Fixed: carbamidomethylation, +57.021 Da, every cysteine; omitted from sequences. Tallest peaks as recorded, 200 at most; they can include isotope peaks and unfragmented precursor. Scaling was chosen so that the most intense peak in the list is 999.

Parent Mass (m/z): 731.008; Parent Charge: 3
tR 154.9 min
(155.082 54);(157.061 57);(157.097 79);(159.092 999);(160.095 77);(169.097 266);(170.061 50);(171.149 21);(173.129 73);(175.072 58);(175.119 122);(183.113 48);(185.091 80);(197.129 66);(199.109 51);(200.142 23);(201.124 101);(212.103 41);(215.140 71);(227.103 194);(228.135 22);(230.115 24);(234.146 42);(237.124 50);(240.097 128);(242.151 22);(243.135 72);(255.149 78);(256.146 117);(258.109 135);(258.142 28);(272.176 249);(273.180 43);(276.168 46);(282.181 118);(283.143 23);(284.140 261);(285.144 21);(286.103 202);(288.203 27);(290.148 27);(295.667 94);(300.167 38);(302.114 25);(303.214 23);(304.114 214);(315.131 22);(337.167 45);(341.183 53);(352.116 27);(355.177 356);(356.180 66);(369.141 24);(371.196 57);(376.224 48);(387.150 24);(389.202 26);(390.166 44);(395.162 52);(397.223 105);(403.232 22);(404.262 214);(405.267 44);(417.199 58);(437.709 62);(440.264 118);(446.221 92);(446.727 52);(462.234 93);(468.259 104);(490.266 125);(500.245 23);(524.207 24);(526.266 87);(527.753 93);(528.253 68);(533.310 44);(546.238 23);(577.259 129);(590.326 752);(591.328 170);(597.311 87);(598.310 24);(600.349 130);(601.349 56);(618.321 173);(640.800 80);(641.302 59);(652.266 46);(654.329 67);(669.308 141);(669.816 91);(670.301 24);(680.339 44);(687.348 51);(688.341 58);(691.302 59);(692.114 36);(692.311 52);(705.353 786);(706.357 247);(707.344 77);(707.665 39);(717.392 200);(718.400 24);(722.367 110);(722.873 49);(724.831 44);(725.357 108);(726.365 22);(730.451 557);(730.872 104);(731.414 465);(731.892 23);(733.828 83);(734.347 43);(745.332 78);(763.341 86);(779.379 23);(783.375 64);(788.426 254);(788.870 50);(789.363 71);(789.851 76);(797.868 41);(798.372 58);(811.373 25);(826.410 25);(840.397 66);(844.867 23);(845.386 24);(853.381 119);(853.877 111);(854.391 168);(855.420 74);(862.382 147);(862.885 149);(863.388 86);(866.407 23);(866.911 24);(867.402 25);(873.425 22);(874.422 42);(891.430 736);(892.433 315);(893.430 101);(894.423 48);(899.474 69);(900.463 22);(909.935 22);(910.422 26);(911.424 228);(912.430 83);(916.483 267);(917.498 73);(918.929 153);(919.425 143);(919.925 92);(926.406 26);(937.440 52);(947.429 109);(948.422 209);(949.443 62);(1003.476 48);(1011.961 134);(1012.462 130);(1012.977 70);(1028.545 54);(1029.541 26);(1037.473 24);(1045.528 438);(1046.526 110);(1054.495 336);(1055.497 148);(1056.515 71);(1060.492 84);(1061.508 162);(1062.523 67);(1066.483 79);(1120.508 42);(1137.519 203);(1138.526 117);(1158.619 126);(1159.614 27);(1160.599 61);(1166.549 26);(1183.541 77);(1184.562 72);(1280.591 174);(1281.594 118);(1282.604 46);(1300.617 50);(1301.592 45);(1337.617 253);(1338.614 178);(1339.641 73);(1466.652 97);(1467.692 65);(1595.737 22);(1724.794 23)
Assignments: 159.09 [imm(W)], 705.35 [y6], 590.33 [y5], 891.43 [y7], 355.18 [b3], 1054.50 [y8], 892.43 [y7 M+1], 169.10 [b2], 284.14 [internal-PW], 1337.62 [y11], 706.36 [y6 M+1], 911.42 [b8], 404.26 [y3], 1137.52 [b10], 227.10 [internal-PE], 1338.61 [y11 M+1], 1280.59 [y10], 591.33 [y5 M+1], 918.93 [y15++], 862.89 [y14++ M+1], 1055.50 [y8 M+1], 862.38 [y14++], 919.43 [y15++ M+1], 669.31 [y11++], 258.11 [internal-EQ], 1011.96 [y16++], 1012.46 [y16++ M+1], 240.10 [internal-EQ-H2O], 853.38 [y14-H2O++], 1281.59 [y10 M+1], 440.26 [a4], 1138.53 [b10 M+1], 256.15 [internal-PW-CO], 853.88 [y14-H2O++ M+1], 725.36 [b6], 397.22 [internal-PWI], 468.26 [b4], 893.43 [y7 M+2], 1466.65 [y12], 295.67 [y5++], 527.75 [y8++], 919.93 [y15++ M+2], 446.22 [y7++], 526.27 [internal-PWIE], 597.31 [b5], 863.39 [y14++ M+2], 1060.49 [y17++], 733.83 [y12++], 912.43 [b8 M+1], 640.80 [y10++], 1183.54 [y9], 707.34 [b6-H2O], 160.10 [imm(W) M+1], 243.14 [internal-IE], 215.14 [internal-IE-CO], 528.25 [y8++ M+1], 654.33 [internal-PWIEQ], 356.18 [b3 M+1], 437.71 [y7-NH3++], 641.30 [y10++ M+1], 798.37 [y13++ M+1], 155.08 [internal-GP], 446.73 [y7++ M+1], 687.35 [y6-H2O], 199.11 [internal-PE-CO], 1282.60 [y10 M+2], 337.17 [b3-H2O], 533.31 [y4], 724.83 [y12-H2O++], 405.27 [y3 M+1], 390.17 [internal-PEY], 1120.51 [b10-NH3], 797.87 [y13++], 910.42 [y15-NH3++], 302.11 [internal-WD], 1037.47 [y8-NH3], 369.14 [internal-EQE-H2O], 230.12 [internal-EQ-CO], 598.31 [b5 M+1], 387.15 [internal-EQE], 303.21 [y2], 315.13 [internal-QEG], 873.43 [y7-H2O], 726.37 [b6 M+1], 285.14 [internal-PW M+1]
Peptide call: APWIEQEGPEYWDGETRK
Match confidence: 99%
Alternatives: nothing close
Modified residues: none
Formula: C99H139N25O32
Order taken from the database: R17-K18

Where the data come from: Species of origin: Homo sapiens. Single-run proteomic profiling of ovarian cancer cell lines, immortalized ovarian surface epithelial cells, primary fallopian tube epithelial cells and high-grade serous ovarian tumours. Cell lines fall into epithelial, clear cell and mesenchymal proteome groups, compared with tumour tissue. Sample details: material: high-grade serous ovarian tumour tissue; clinical group: high-grade serous ovarian cancer. The technique used to fragment the peptides was HCD.